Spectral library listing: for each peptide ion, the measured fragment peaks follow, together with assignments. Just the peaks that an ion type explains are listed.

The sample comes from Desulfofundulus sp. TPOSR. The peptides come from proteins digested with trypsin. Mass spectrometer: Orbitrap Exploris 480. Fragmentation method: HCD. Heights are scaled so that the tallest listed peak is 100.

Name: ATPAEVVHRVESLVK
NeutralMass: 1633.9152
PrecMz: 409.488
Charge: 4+
peaks:
  967.5749: 6  # y8
  683.3984: 100  # y12^2
  647.8804: 58  # y11^2
  638.8689: 7  # y11-H2O^2
  583.3588: 32  # y10^2
  575.3362: 6  # y5
  533.8248: 27  # y9^2
  488.2851: 70  # y13^3
  484.2896: 32  # y8^2
  455.9366: 14  # y12^3
  446.2999: 7  # y4
  415.7588: 6  # y7^2
  397.2075: 15  # internal PAEV
  366.7172: 45  # y13^4 M+1
  366.4670: 49  # y13^4
  298.1416: 22  # internal PAE
  246.1822: 23  # y2
  228.1730: 5  # y2-H2O
  201.0883: 13  # internal AE
  173.0928: 68  # b2
  169.0980: 30  # internal PA
  147.1135: 59  # y1
  145.0977: 87  # a2
  141.1028: 41  # internal PA-CO
  130.0868: 35  # y1-NH3
  129.1028: 37  # y1-H2O
Certainty: 0.99